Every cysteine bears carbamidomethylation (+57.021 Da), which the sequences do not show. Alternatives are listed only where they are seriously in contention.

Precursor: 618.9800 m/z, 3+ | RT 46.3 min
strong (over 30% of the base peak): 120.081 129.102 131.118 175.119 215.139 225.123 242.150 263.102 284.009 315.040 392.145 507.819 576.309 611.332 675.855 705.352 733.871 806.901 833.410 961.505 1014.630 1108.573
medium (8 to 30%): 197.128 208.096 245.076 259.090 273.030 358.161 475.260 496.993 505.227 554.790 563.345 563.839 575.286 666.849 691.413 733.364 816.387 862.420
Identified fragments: F immonium at 120.081 | y1 at 175.119 | b2-NH3 at 225.123 | b2 at 242.150 | int(DE) at 245.076 | int(FD) at 263.102 | int(DEL) at 358.161 | int(FDE) at 392.145 | y4 at 475.260 | int(FDEL) at 505.227 | y9++ at 554.790 | y5 at 576.309 | y10++ at 611.332 | y11-H2O++ at 666.849 | y11++ at 675.855 | y6 at 705.352 | y12++ at 733.364 | y12++ iso1 at 733.871 | y13++ at 806.901 | y7-NH3 at 816.387 | y7 at 833.410 | y14-NH3++ at 862.420 | y8 at 961.505 | y9 at 1108.573
Proposed peptide: LQFDELFKQETGKDR as its M+1 isotope (90%)
Calculated monoisotopic mass: 1852.9319 Da
Protein: Alpha-N-acetylgalactosaminide alpha-2,6-sialyltransferase 5 (ST6GALNAC5, Q9BVH7)
Protein positions: 210-224
Neutral mass: 1853.918 Da (M+1 peak)
Stretches of unproven order: L1-Q2, G12-D14

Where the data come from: Origin (species): Homo sapiens. The fragments were produced by HCD.